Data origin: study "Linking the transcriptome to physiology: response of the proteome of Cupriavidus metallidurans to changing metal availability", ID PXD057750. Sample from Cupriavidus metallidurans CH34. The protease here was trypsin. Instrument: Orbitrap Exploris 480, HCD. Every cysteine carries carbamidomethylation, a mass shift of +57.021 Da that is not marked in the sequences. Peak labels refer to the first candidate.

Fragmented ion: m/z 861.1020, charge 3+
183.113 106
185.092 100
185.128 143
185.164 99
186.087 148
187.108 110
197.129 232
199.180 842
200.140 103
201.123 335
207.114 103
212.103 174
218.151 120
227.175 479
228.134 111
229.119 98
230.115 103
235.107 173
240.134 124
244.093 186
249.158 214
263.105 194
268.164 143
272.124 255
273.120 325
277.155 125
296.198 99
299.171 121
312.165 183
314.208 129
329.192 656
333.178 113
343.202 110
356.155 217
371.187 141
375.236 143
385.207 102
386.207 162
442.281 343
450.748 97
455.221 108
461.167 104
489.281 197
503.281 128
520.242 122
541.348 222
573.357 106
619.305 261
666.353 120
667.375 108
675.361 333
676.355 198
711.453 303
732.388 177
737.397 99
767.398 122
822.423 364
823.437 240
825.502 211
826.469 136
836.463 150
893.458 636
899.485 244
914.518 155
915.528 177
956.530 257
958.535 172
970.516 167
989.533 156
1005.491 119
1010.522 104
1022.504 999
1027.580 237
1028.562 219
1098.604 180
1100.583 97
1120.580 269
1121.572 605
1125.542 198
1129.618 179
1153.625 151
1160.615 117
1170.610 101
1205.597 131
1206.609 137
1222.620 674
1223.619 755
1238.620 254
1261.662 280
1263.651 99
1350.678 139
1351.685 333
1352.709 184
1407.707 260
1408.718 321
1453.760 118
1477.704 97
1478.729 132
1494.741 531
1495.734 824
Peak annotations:
| m/z | ion |
|---|---|
| 329.19 | y3 |
| 442.28 | y4 |
| 711.45 | y7 |
| 1261.66 | y12 |
| 619.31 | b5 |
| 956.53 | y9 |
| 1027.58 | y10 |
| 541.35 | y5 |
| 249.16 | a2 |
| 825.50 | y8 |
| 312.17 | y3-NH3 |
| 1098.60 | y11 |
| 732.39 | b6 |
| 277.16 | b2 |
| 520.24 | b4 |
Match: YIDQVIGGTNCVYAAMNGLVLPGR (0.99)
Chemical formula: C113H181N31O34S2 | Intensity explained: 17% | Backbone bonds with an ion: 13 of 23 | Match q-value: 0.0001 | Protein: Fused malic enzyme oxidoreductase phosphotransacetylase (maeB1, Q1LIV8) | Protein positions: 671-694 | Protein's organism: Cupriavidus metallidurans